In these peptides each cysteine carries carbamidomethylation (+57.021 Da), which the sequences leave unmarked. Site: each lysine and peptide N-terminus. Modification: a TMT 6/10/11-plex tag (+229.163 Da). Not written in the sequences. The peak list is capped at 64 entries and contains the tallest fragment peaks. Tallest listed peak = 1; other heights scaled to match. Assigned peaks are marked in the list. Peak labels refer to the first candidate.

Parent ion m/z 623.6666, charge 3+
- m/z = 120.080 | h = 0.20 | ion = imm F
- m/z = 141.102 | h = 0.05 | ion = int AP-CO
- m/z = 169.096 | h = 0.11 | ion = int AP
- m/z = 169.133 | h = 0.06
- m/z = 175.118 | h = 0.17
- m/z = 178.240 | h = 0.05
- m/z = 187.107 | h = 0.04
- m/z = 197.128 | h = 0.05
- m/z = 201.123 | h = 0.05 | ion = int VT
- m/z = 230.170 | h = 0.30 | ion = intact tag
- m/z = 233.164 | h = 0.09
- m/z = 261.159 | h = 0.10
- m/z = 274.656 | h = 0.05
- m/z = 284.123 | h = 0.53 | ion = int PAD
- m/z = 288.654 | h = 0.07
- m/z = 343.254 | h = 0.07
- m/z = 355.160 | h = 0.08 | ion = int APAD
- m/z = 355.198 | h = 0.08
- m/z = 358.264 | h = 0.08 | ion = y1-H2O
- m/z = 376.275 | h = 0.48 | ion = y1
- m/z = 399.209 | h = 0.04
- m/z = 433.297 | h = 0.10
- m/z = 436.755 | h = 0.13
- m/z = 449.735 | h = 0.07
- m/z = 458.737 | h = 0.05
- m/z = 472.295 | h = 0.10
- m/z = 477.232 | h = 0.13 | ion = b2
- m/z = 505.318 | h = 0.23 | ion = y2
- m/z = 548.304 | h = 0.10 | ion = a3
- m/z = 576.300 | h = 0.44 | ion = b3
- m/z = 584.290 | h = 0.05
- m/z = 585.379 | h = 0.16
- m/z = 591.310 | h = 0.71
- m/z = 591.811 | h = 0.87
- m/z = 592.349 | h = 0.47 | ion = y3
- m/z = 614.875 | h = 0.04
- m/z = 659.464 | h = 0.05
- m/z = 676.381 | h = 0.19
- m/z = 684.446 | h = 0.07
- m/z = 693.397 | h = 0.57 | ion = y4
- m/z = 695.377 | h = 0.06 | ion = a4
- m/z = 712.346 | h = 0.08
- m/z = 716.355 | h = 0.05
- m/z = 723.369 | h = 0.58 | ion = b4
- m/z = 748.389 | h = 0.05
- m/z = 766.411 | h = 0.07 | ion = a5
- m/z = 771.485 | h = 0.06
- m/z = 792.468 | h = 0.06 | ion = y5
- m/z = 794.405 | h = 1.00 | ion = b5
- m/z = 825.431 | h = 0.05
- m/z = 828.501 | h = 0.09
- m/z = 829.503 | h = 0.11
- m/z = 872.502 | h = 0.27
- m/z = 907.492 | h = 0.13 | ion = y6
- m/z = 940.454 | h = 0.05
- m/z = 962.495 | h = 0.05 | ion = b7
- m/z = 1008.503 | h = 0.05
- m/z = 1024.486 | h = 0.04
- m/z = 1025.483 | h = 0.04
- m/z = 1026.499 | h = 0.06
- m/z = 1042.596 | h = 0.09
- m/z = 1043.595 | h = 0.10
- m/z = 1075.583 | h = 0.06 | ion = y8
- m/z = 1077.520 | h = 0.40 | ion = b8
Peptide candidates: {"SCVFAPADVTSEK": "near certain, 99%"}
Calculated monoisotopic mass: 1867.9755 Da
Precursor mass error: +1.3 ppm
Intensity explained: 57%
Backbone bonds with an ion: 10 of 12
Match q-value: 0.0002
From protein: Ketoreductase domain-containing protein (HSD17B10, A0ABI7W894)
Observed mass: 1867.978 Da

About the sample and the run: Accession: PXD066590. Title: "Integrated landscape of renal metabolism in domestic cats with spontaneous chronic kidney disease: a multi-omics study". Sampled organism(s): Felis catus. Experimental condition: material: kidney cortex. The digest was prepared with trypsin. What were the spectra measured on? Orbitrap Fusion Lumos.